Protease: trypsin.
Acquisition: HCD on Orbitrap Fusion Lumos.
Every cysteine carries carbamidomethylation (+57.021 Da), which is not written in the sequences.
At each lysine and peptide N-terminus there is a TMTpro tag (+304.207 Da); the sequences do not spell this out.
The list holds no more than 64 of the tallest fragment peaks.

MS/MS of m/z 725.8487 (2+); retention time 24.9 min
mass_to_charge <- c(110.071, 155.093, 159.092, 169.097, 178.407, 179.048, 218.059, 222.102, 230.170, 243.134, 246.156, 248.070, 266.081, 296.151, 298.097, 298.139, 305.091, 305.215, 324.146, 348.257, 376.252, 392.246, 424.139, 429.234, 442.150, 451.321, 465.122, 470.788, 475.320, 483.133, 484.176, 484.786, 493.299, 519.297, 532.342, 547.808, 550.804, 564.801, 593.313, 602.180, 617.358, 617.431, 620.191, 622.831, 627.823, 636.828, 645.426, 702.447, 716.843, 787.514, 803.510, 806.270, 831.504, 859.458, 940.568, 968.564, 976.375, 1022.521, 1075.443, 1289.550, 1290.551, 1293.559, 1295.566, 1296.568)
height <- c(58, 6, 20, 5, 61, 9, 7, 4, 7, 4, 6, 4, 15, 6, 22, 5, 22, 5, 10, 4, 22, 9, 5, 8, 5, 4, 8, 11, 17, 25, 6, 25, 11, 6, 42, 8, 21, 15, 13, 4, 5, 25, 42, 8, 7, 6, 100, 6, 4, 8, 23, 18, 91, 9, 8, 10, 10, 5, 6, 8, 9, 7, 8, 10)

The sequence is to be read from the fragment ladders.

Precursor m/z = 725.8487, charge = 2+, neutral mass = 1449.683 Da.

Series: y; read from: C-terminus; start: water plus a proton (19.018):
y1 179.048: +160.030 = C(+57.02)
y2 266.081: +87.033 = S
y4 483.133: +217.052 = a gap, perhaps C(+57.02) + G
y5 620.191: +137.058 = H
y6 806.270: +186.079 = W
y8 976.375: +170.105 = a gap, perhaps A + V, or G + L/I
y9 1075.443: +99.068 = V
Last y ion to MH+: 375.25 = A with the terminal +304.21

b ladder from the N-terminus, baseline proton = 1.007:
b1 376.252: +375.245 = A with the terminal +304.21
b2 475.320: +99.068 = V
b3 532.342: +57.022 = G
b4 645.426: +113.084 = L/I
b5 831.504: +186.078 = W
b6 968.564: +137.060 = H

That gives AVGLWH[217.052 Da]SC; these steps do not settle the rest. Read L as L or I.

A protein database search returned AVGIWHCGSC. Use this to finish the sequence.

217.052: C[Carbamidomethyl]G, 217.052 by calculation
Peptide mass: 1449.682 Da (calculated).

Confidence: 99%
Annotated peaks:
* 110.071 = Imm-H
* 159.092 = Imm-W
* 179.048 = y1
* 218.059 = int. CG
* 248.070 = y2-H2O
* 266.081 = y2
* 296.151 = int. WH-CO
* 298.097 = int. HC
* 305.091 = y3-H2O
* 305.215 = intact tag
* 324.146 = int. WH
* 348.257 = a1
* 376.252 = b1
* 442.150 = int. HCGS
* 465.122 = y4-H2O
* 475.320 = b2
* 483.133 = y4
* 484.176 = int. WHC
* 484.786 = b6^2
* 532.342 = b3
* 564.801 = b7^2
* 593.313 = b8^2
* 602.180 = y5-H2O
* 617.431 = a4
* 620.191 = y5
* 627.823 = b9-H2O^2
* 636.828 = b9^2
* 645.426 = b4
* 716.843 = parent-H2O^2
* 803.510 = a5
* 806.270 = y6
* 831.504 = b5
* 940.568 = a6
* 968.564 = b6
* 976.375 = y8
* 1075.443 = y9